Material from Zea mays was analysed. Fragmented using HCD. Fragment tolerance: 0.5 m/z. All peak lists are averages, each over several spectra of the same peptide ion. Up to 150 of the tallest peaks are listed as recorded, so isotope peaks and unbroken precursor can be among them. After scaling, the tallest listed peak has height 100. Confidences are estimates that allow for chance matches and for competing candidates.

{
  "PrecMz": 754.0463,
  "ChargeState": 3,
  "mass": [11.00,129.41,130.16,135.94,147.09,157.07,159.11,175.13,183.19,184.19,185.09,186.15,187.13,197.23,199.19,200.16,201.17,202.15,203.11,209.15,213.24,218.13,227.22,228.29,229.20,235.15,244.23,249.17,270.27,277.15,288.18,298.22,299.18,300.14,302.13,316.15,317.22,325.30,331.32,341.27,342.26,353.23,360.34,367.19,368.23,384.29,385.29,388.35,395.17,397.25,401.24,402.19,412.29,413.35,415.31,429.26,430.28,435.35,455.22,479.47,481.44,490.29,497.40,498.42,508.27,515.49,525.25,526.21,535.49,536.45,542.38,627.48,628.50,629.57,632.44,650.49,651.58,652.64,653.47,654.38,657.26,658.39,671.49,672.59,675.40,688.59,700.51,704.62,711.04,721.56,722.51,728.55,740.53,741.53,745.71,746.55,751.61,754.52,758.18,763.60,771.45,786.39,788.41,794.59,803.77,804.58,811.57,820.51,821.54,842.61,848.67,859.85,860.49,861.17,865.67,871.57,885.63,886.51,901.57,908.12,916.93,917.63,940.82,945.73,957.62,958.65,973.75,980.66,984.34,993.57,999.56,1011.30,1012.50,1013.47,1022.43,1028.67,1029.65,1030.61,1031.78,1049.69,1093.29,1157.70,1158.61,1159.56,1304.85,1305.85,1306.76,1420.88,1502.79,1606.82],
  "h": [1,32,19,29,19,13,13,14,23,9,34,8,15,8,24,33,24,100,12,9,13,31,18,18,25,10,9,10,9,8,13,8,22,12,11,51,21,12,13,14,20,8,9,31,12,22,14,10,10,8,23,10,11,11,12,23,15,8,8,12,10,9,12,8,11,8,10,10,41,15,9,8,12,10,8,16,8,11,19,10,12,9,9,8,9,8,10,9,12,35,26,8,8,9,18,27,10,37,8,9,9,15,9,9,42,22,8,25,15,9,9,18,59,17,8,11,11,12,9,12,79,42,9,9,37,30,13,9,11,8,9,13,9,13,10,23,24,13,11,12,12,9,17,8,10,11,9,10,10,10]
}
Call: SNNILLDADFEAHVADFGLAK [near certain, 99%]
Formula: C101H154N26O33; Calculated monoisotopic mass: 2259.1172 Da; Intensity explained: 32%; Residues whose order the peaks leave open: S1-N2, D7-F10
Peak identities: 130.16 y1-NH3 | 147.09 y1 | 185.09 b2-NH3 | 200.16 y2-H2O | 202.15 b2 | 218.13 y2 | 288.18 a3 | 298.22 b3-H2O | 299.18 b3-NH3 | 316.15 b3 | 331.32 y3 | 388.35 y4 | 412.29 b4-NH3 | 429.26 b4 | 535.49 y5 | 536.45 y5 13C | 542.38 b5 | 627.48 a6 | 632.44 y6-H2O | 650.49 y6 | 651.58 y6 13C | 652.64 b12++ | 721.56 y7 | 803.77 y15++ | 820.51 y8 | 821.54 y8 13C | 916.93 y17++ | 957.62 y9 | 1028.67 y10 | 1157.70 y11